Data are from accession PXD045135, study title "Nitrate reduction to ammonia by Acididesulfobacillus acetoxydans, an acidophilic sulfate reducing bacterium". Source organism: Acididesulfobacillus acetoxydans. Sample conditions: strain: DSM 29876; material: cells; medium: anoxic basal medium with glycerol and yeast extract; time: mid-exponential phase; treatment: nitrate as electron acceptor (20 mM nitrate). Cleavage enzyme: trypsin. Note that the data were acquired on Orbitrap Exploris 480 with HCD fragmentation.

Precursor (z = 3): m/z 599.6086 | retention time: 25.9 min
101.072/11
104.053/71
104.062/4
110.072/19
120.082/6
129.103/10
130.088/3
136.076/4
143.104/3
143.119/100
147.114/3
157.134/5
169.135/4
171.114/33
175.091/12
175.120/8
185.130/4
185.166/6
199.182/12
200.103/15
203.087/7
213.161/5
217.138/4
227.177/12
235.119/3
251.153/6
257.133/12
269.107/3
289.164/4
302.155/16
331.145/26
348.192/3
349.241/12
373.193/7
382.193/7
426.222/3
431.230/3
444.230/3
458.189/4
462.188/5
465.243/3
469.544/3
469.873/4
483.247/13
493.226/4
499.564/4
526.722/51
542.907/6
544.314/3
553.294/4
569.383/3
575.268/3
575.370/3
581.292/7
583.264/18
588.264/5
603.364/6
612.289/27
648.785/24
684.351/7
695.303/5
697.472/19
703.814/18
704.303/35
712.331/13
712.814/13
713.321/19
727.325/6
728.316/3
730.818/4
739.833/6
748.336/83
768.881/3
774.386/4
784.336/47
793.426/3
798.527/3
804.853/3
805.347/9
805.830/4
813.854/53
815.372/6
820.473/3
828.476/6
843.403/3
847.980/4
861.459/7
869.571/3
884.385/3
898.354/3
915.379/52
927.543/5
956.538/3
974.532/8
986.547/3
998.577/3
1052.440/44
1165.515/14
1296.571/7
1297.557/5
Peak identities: 175.12 y1 +R, 289.16 y2 +N, 426.22 y3 +H, 483.25 y4 +G, 612.29 y5 +E, 727.33 y6 +D, 784.34 y7 +G, 915.38 y8 +M, 458.19 y8^2, 1052.44 y9 +H, 526.72 y9^2, 1165.52 y10 +L, 583.26 y10^2, 1296.57 y11 +M, 648.79 y11^2, 712.81 y12^2 +Q, 748.34 y13^2 +A, 813.85 y14^2 +M, 542.91 y14^3, 171.11 b2 +GL, 302.16 b3 +M, 373.19 b4 +A, 898.35 y8-17, 703.81 y12-18^2, 704.30 y12-17^2, 804.85 y14-18^2, 805.35 y14-17^2, 1297.56 b12-17, 143.12 a2, 175.09 internal MA-28, 200.10 internal AQ, 203.09 internal MA, 251.15 internal LH, 269.11 internal HM, 331.15 internal MAQ, 382.19 internal MLH, 444.23 internal LMAQ, 462.19 internal MAQM, 101.07 imm. Q, 104.05 imm. M, 110.07 imm. H, 713.32 y12^2 isotope
Proposed peptide: GLMAQMLHMGDEGHNR
Match confidence: 99%
Could also be: nothing close
Theoretical neutral mass: 1795.7916 Da
Source protein: Succinyl-CoA synthetase, alpha subunit (DEACI_1600, A0A8S0XWC9)
Location: 228-243
Neutral mass: 1795.804 Da
Order not shown by the fragments: G1-L2